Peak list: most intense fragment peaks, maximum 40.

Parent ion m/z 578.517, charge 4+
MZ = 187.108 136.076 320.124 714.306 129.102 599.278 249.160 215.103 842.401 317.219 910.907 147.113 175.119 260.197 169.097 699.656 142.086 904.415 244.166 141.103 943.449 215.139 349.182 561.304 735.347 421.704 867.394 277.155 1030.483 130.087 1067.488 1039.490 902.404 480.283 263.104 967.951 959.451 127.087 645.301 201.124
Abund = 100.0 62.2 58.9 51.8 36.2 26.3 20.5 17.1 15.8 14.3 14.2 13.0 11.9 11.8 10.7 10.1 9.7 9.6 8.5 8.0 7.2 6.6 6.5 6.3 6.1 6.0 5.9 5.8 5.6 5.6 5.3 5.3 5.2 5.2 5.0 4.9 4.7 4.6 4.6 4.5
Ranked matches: {"DVYLSPRDDGYSTKDSYSSR": "99%"}
Modified residues: none | Elemental formula: C98H147N27O38 | Explained intensity: 60% | Cleavages seen: 11 of 19 | Observed mass: 2310.039 Da | Order not shown by the fragments: D1-V2, P6-Y11, S16-Y17
Assigned peaks:
  136.076 imm Y
  175.119 y1
  187.108 a2
  201.124 LS internal
  215.103 b2
  249.160 YL-CO internal
  277.155 YL internal
  349.182 y3
  421.704 y7++
  599.278 y5
  645.301 y17+++
  699.656 y18+++
  714.306 y6
  842.401 y7
  867.394 y15++
  910.907 y16++
  943.449 y8
  1030.483 y9

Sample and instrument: Material from Homo sapiens was analysed. Conditions of this sample: clinical group: histologically normal; time: fetal; material: heart; extract: basic reversed-phase peptide fractionation; method: basic reversed-phase fractionation, LTQ Orbitrap Elite; fraction: 08. Proteins were proteolysed with trypsin. Fragmentation method: HCD.